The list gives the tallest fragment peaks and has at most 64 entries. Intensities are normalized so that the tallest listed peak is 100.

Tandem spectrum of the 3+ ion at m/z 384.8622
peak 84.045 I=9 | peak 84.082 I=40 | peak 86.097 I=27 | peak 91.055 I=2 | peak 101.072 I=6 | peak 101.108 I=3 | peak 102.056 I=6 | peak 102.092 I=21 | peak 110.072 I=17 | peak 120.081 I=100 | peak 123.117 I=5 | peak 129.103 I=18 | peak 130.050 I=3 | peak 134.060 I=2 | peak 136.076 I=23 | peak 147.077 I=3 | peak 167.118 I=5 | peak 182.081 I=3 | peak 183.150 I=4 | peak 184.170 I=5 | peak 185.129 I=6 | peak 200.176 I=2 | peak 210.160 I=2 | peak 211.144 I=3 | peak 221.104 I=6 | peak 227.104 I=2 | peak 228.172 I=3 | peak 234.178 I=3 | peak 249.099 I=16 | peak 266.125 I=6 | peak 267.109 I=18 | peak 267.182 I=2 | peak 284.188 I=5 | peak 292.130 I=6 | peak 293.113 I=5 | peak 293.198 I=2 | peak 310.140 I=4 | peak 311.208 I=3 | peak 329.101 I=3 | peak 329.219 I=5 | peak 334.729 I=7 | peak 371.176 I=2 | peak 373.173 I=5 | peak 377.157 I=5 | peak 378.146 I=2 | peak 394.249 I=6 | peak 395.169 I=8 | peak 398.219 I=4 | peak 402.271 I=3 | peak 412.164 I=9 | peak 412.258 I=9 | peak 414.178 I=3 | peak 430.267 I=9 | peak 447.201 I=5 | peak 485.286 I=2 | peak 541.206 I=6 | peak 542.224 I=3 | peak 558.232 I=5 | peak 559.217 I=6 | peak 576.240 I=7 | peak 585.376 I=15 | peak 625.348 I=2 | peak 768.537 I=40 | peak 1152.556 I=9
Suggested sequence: KVTTFEHQY
Match confidence: near certain
Theoretical neutral mass: 1151.5611 Da | Precursor error: +3.2 ppm | Explained intensity: 52% | Bond coverage: 7 of 8 | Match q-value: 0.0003 | Protein: Guanine nucleotide-binding protein subunit alpha-11 (GNA11, P29992) | Residues: 120-128 | Organism: Homo sapiens
Annotation:
84.045	immonium E-H2O
84.082	immonium K-NH3
101.072	immonium Q
101.108	a1+
102.056	immonium E
110.072	immonium H
120.081	immonium F
136.076	immonium Y
182.081	y1+
200.176	a2+
210.160	b2-H2O+
211.144	b2-NH3+
228.172	b2+
292.130	y2-H2O+
293.113	y2-NH3+
310.140	y2+
311.208	b3-H2O+
329.219	b3+
377.157	int. EHQ-H2O
395.169	int. EHQ
402.271	a4+
412.258	b4-H2O+
414.178	int. FEH
430.267	b4+
447.201	y3+
558.232	y4-H2O+
559.217	y4-NH3+
576.240	y4+

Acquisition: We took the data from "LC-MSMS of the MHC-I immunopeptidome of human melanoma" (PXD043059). Biological source: Homo sapiens. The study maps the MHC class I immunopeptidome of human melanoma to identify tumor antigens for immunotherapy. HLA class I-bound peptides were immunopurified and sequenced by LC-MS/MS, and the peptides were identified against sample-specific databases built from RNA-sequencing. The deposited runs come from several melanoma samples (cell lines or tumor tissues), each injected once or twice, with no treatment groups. Sample details: extract: MHC class I immunoprecipitated peptides. Enzyme: none (no digestion step). The instrument in this experiment was orbitrap.